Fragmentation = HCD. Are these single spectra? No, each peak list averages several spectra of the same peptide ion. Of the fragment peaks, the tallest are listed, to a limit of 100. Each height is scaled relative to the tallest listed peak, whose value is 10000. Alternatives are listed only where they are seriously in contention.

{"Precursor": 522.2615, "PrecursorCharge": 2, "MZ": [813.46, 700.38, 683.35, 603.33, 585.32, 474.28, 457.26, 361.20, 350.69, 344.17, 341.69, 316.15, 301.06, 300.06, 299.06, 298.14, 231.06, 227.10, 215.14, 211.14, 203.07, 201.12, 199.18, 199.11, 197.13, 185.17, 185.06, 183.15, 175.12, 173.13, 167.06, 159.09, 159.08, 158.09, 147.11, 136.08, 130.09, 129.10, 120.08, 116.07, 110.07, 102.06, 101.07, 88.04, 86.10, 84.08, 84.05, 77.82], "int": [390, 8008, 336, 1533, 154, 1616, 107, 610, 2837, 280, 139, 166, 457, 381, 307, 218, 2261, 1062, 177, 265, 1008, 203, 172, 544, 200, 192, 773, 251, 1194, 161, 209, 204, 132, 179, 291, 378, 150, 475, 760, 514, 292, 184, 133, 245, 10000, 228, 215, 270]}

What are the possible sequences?
#1 DDLPEIWR (confidence 0.99)

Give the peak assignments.
84.05,imm E-H2O
86.10,imm L/I
88.04,a1
102.06,imm E
158.09,y1-NH3
159.09,imm W
175.12,y1
183.15,LP-CO internal
199.11,PE-CO internal
203.07,a2
211.14,LP internal
227.10,PE internal
231.06,b2
316.15,a3
341.69,y5-H2O++
344.17,y2-NH3
350.69,y5++
361.20,y2
457.26,y3-NH3
474.28,y3
585.32,y4-H2O
603.33,y4
683.35,y5-NH3
700.38,y5
813.46,y6

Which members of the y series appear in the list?
y1, y2, y3, y4, y5 and y6.